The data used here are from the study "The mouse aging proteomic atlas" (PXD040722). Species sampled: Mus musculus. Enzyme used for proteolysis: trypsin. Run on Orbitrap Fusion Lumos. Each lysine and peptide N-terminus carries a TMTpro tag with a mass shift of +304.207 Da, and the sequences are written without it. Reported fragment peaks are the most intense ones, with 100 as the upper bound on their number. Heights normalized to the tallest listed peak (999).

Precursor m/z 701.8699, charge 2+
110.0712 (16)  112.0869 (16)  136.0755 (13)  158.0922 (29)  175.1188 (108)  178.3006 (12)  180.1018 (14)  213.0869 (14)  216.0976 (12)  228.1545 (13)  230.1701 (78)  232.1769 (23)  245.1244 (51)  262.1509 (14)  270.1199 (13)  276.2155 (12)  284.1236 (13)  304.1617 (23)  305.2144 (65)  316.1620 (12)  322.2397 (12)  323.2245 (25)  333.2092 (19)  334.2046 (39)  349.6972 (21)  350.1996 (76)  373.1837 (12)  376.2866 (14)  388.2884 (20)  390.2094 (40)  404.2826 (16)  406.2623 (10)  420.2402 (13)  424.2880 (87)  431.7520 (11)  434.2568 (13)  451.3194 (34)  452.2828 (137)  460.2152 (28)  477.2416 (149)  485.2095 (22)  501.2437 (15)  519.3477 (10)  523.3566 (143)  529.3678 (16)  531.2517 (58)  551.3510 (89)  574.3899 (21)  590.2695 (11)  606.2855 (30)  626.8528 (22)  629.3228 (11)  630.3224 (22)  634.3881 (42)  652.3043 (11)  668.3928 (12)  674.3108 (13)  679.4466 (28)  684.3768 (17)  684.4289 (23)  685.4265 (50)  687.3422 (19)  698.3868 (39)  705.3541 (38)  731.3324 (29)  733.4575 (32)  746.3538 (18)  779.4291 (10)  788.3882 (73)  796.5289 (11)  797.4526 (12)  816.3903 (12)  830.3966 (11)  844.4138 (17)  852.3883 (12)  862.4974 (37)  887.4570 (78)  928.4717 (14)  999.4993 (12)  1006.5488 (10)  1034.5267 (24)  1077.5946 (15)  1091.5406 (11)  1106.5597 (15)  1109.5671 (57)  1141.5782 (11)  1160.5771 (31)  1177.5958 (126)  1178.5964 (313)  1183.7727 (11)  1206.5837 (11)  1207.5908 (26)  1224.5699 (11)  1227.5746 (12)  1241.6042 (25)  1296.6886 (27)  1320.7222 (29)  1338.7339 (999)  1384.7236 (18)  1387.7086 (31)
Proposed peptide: FVM[Oxidation]VESGASR
Reliability: 0.99
Also possible: none
Modifications: oxidation on M3; Monoisotopic mass: 1401.7247 Da; Mass error: +0.4 ppm; Backbone bonds with an ion: 8 of 9; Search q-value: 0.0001; Protein: Obscurin (Obscn, A2AAJ9); Species: Mus musculus; Precursor neutral mass: 1401.725 Da
Explained peaks: 175.1188 -> y1; 262.1509 -> y2; 390.2094 -> y4; 477.2416 -> y5; 606.2855 -> y6; 705.3541 -> y7; 852.3883 -> y8; 452.2828 -> b1; 551.3510 -> b2; 698.3868 -> b3; 797.4526 -> b4; 1141.5782 -> b8; 158.0922 -> y1-NH3; 245.1244 -> y2-NH3; 316.1620 -> y3-NH3; 373.1837 -> y4-NH3; 460.2152 -> y5-NH3; 687.3422 -> y7-H2O; 788.3882 -> y8-CH4SO; 887.4570 -> y9-CH4SO; 634.3881 -> b3-CH4SO; 733.4575 -> b4-CH4SO; 862.4974 -> b5-CH4SO; 1006.5488 -> b7-CH4SO; 1077.5946 -> b8-CH4SO; 424.2880 -> a1; 523.3566 -> a2; 216.0976 -> int(SGA); 112.0869 -> immonium R-NH3; 305.2144 -> cleaved tag